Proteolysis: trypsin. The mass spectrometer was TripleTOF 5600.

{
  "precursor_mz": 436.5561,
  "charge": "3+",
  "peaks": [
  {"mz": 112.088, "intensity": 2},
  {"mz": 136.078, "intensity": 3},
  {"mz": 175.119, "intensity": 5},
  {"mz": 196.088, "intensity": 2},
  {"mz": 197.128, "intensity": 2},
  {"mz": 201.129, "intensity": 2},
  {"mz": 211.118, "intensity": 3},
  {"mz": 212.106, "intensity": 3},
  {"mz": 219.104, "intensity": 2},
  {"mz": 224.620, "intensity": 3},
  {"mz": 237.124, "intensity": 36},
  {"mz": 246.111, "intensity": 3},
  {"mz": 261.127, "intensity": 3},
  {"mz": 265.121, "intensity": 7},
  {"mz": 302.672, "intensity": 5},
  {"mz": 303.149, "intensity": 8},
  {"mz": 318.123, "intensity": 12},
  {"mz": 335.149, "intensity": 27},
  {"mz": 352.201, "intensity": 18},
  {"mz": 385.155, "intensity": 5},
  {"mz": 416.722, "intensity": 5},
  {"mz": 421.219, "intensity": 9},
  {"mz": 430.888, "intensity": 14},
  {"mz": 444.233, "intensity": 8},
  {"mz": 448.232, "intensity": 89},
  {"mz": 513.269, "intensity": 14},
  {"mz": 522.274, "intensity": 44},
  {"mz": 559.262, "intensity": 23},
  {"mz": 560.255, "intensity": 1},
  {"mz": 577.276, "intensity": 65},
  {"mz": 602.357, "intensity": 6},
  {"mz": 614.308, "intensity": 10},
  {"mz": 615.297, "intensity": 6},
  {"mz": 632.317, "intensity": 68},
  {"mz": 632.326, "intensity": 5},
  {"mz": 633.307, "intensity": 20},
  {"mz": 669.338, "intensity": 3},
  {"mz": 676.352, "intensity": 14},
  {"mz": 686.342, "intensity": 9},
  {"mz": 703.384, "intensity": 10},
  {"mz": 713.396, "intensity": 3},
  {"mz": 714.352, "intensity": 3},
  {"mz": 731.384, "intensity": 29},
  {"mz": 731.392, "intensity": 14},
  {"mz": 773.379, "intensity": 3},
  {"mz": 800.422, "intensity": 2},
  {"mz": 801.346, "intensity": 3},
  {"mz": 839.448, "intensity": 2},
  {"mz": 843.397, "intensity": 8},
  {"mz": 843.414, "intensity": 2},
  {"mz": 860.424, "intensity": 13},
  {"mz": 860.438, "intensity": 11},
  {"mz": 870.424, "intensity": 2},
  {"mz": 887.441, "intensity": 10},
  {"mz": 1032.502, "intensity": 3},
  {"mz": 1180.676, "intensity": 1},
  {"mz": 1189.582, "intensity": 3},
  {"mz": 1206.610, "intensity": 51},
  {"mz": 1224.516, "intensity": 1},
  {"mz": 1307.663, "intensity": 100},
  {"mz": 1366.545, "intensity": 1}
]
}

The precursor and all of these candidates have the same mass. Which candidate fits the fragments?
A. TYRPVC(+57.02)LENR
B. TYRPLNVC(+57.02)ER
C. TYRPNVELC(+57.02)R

C, TYRPNVELC(+57.02)R. In terms of matched b and y ions, the counts are 6 for A, 6 for B and 14 for C.

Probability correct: 0.99
Fragment assignments: 112.088 is Imm-R-17, 136.078 is Imm-Y, 175.119 is y1, 224.620 is y3(2+), 237.124 is a2, 265.121 is b2, 318.123 is y2-17, 335.149 is y2, 421.219 is b3, 448.232 is y3, 513.269 is y8-18(2+), 522.274 is y8(2+), 559.262 is y4-18, 560.255 is y4-17, 577.276 is y4, 614.308 is b5-18, 632.317 is b5, 676.352 is y5, 703.384 is a6, 714.352 is b6-17, 731.384 is b6, 843.397 is b7-17, 860.424 is b7, 870.424 is y7-17, 887.441 is y7, 1189.582 is y9-17, 1206.610 is y9